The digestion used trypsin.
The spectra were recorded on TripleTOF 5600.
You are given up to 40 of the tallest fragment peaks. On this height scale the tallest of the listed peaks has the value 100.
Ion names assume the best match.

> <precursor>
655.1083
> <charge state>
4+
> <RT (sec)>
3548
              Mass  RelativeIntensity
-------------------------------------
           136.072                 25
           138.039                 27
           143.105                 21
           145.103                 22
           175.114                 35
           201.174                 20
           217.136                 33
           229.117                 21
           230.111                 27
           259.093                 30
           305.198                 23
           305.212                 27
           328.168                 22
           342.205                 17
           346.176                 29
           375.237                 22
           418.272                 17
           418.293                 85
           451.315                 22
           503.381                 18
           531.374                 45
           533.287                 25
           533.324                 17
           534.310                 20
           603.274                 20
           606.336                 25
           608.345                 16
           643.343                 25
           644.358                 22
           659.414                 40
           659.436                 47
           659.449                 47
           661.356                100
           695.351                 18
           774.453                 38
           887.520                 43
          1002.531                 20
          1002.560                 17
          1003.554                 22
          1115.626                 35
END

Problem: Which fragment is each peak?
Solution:
y1 +R	175.114
y3 +SL	375.237
y5 +SA	533.287
y6 +Q	661.356
y7 +L	774.453
y8 +L	887.520
y9 +D	1002.560
y10 +I	1115.626
b1 +(itraq8)-I	418.293
b2 +L	531.374
b3 +Q	659.436
y6-H2O	643.343
y11-NH3 2+	606.336
a2	503.381
internal-ID	229.117
internal-TQ	230.111
internal-PFT-H2O	328.168
internal-PFT	346.176
internal-PFTQE	603.274
intact tag	305.212

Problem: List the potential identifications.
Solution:
- (itraq8)-ILQPFTQEQLIDLLQSASLR (99%)